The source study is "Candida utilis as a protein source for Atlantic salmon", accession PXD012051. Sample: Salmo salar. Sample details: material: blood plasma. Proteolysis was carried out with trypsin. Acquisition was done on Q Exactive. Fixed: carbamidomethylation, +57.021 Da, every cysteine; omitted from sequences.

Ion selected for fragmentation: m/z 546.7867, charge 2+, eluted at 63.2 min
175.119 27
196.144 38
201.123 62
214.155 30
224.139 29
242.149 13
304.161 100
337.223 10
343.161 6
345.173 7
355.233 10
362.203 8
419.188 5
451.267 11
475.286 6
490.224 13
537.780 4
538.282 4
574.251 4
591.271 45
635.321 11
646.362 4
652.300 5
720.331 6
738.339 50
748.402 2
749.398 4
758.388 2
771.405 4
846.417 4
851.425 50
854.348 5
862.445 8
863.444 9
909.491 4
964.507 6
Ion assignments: [(175.119, "y1 +R"), (304.161, "y2 +E"), (419.188, "y3 +D"), (490.224, "y4 +A"), (591.271, "y5 +T"), (738.339, "y6 +F"), (851.425, "y7 +L"), (964.507, "y8 +L"), (242.149, "b2 +QL"), (355.233, "b3 +L"), (720.331, "y6-H2O"), (224.139, "b2-H2O"), (337.223, "b3-H2O"), (771.405, "b7-H2O"), (214.155, "a2"), (537.780, "p-H2O++"), (538.282, "p-H2O++ 13C")]
Shortlist:
1) QLLFTADER	99%
Modifications: none
Formula: C48H77N13O16
Calculated mass: 1091.5611 Da
Share of listed intensity explained: 67%
Apparently also in the isolation window: DINLCLQSK (2+, m/z 545.78): b3 343.161, y3 362.203, y4 475.286, y5 635.321, y6 748.402, y7 862.445